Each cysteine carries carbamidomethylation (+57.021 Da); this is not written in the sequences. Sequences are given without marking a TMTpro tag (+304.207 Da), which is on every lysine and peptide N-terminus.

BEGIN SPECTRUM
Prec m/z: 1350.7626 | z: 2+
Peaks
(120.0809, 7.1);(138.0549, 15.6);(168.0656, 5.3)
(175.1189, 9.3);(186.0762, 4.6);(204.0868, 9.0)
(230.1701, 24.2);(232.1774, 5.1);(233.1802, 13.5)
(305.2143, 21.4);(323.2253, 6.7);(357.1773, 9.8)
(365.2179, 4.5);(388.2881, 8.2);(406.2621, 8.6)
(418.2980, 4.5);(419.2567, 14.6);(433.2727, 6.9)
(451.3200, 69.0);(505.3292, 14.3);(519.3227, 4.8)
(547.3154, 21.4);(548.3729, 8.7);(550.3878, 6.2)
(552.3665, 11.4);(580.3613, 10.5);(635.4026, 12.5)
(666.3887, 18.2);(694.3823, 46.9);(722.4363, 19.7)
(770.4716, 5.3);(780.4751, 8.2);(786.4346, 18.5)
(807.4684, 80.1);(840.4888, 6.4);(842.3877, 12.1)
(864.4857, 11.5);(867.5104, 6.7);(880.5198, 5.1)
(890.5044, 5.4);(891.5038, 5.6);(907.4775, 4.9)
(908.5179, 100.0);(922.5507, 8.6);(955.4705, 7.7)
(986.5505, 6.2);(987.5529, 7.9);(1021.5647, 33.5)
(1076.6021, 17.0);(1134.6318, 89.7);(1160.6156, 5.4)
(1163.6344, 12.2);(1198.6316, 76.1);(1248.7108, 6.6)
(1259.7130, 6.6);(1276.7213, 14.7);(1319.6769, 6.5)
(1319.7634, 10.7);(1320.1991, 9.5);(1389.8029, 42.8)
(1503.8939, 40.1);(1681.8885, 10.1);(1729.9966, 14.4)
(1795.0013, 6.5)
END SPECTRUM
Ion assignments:
m/z 120.0809: imm(F)
m/z 305.2143: whole tag
m/z 357.1773: int TPAS
m/z 419.2567: b1
m/z 451.3200: y1
m/z 519.3227: a2
m/z 547.3154: b2
m/z 552.3665: y2
m/z 635.4026: y3-64
m/z 666.3887: a3
m/z 694.3823: b3
m/z 722.4363: y4-64
m/z 786.4346: y4
m/z 807.4684: b4
m/z 880.5198: a5
m/z 890.5044: b5-18
m/z 891.5038: b5-18 13C
m/z 908.5179: b5
m/z 922.5507: y6-64
m/z 986.5505: y6
m/z 987.5529: b6-18
m/z 1076.6021: b7
m/z 1134.6318: y8-64
m/z 1163.6344: b8
m/z 1198.6316: y8
m/z 1248.7108: a9
m/z 1276.7213: b9
m/z 1389.8029: b10
Candidate peptides:
1. NQFLTPASLLIPDSISM[+15.9949]TK, 0.99
Modified residues: oxidation on M17
Molecular formula: C109[13C]14H204N24[15N]4O36S
Calculated mass: 2699.5065 Da
Bonds covered: 14 of 18
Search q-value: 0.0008
Species: Python bivittatus
Measured neutral mass: 2699.511 Da
Stretches of unproven order: P6-A7, P12-D13, S14-I15, S16-M17

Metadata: The sample material stems from Python bivittatus. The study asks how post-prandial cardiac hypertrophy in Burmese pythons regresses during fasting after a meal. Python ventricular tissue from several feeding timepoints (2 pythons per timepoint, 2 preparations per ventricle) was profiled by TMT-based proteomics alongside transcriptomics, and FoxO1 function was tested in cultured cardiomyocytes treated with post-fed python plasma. Sample conditions: material: heart ventricle tissue; mixed: pooled feeding timepoints (TMT multiplex). Proteins were proteolysed with trypsin. Instrument for these spectra: Q Exactive HF-X. These are deconvoluted peaks, so an ion of higher charge, the precursor included, can appear at its 1+ m/z.